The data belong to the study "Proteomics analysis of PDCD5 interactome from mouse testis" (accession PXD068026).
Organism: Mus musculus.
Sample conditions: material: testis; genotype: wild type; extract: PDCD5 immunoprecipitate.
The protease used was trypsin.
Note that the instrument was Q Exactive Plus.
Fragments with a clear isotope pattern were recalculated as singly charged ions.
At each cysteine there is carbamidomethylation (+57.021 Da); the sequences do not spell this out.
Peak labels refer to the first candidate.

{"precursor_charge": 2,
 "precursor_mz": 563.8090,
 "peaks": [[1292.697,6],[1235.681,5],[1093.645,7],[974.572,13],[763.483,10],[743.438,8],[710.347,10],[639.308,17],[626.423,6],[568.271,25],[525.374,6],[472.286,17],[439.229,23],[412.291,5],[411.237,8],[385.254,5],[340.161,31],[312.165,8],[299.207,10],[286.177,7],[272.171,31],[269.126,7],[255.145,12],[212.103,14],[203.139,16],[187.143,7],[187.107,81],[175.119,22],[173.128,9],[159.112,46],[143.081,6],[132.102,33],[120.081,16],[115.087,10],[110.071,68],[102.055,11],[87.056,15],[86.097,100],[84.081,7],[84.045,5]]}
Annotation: 132.10 is y1 +L; 203.14 is y2 +A; 187.11 is b2 +SV; 286.18 is b3 +V; 159.11 is a2; 212.10 is int. PGG; 269.13 is int. PGGG; 340.16 is int. PGGGA; 439.23 is int. PGGGAV; 84.05 is imm. E-H2O; 86.10 is imm. L/I; 102.06 is imm. E
Leading candidate: SVVPGGGAVEAAL (0.55); alternatively none of these (0.45)
Measured neutral mass: 1125.603 Da